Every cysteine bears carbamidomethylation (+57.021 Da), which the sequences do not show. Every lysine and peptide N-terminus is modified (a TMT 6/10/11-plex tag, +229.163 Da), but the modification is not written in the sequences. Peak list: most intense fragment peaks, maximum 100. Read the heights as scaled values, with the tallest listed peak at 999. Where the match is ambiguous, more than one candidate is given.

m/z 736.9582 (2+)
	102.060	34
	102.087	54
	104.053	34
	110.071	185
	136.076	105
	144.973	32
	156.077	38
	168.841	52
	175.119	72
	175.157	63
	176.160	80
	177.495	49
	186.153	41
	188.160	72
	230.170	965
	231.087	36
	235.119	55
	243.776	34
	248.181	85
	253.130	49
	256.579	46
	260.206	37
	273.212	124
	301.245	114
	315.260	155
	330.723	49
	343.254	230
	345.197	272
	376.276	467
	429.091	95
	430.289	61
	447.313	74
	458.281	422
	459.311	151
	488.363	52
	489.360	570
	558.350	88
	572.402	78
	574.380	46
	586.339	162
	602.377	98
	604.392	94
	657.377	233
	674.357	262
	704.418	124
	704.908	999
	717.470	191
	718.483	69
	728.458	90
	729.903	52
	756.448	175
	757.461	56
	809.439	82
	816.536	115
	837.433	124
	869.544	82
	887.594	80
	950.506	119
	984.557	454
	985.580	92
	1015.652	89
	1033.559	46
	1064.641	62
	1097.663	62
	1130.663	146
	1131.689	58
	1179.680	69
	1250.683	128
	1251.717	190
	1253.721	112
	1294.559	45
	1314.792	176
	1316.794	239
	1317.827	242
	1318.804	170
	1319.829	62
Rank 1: LDQAVLDLK
Confidence: 0.99
Alternative assignments: none
Mods: only the fixed ones
Chemical formula: C61[13C]8H119N13[15N]2O19
Calculated monoisotopic mass: 1471.9016 Da
Error: +0.2 ppm
Explained intensity: 41%
Backbone bonds with an ion: 8 of 8
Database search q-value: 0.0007
Measured neutral mass: 1471.902 Da
Order not shown by the fragments: none
Interpreted peaks:
376.276 → y1
489.360 → y2
604.392 → y3
717.470 → y4
816.536 → y5
1130.663 → y8
343.254 → b1
458.281 → b2
586.339 → b3
657.377 → b4
756.448 → b5
984.557 → b7
315.260 → a1
430.289 → a2
558.350 → a3
230.170 → cleaved tag

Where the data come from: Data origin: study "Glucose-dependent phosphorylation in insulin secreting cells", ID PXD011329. The specimen is from Rattus norvegicus. Digestion of the proteins employed trypsin. Analysis was carried out on LTQ Orbitrap Elite.